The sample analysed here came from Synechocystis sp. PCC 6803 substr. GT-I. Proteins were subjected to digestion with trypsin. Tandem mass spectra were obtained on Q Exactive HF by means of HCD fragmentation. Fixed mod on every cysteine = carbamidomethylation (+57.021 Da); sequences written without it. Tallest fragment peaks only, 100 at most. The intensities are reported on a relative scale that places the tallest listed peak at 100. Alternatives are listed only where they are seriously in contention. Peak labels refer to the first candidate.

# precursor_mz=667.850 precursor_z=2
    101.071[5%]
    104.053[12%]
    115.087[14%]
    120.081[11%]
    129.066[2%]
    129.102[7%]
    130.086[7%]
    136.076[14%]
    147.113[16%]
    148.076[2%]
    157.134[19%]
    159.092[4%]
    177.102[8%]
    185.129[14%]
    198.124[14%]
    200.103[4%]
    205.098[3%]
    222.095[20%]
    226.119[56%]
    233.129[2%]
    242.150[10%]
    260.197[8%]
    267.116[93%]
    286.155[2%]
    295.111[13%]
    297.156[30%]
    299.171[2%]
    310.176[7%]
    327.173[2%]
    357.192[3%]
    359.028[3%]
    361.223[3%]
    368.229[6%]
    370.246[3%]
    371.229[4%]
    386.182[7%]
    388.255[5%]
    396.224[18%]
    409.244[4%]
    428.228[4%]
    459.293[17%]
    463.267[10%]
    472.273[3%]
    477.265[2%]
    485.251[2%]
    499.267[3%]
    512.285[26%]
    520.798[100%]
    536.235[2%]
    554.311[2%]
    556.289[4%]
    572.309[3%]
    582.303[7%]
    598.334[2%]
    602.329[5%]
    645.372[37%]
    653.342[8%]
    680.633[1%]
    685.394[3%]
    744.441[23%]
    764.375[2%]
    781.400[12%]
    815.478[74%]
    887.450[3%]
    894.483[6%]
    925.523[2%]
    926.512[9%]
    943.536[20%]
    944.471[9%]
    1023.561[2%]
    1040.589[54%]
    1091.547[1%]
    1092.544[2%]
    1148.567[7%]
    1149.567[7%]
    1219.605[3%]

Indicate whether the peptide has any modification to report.
No, there is none to report.

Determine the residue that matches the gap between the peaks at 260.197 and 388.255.
A gap of 128.058 fits glutamine (Q), residue mass 128.059.

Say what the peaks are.
147.113 -> y(1) +K | 260.197 -> y(2) +I | 388.255 -> y(3) +Q | 459.293 -> y(4) +A | 645.372 -> y(5) +W | 744.441 -> y(6) +V | 815.478 -> y(7) +A | 943.536 -> y(8) +Q | 472.273 -> y(8)++ | 1040.589 -> y(9) +P | 520.798 -> y(9)++ | 602.329 -> y(10)++ +Y | 295.111 -> b(2) +MY | 129.102 -> y(1)-H2O | 130.086 -> y(1)-NH3 | 370.246 -> y(3)-H2O | 371.229 -> y(3)-NH3 | 926.512 -> y(8)-NH3 | 1023.561 -> y(9)-NH3 | 512.285 -> y(9)-NH3++ | 267.116 -> a(2) | 198.124 -> int(PQ-CO) | 200.103 -> int(QA) | 226.119 -> int(PQ) | 242.150 -> int(QI) | 286.155 -> int(VW) | 297.156 -> int(PQA) | 299.171 -> int(QAV) | 357.192 -> int(AVW) | 386.182 -> int(WAQ) | 396.224 -> int(PQAV) | 428.228 -> int(AVWA) | 485.251 -> int(QAVW) | 499.267 -> int(WAQI) | 582.303 -> int(PQAVW) | 653.342 -> int(PQAVWA) | 101.071 -> imm. Q | 104.053 -> imm. M | 136.076 -> imm. Y | 159.092 -> imm. W

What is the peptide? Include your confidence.
MYPQAVWAQIK (very high)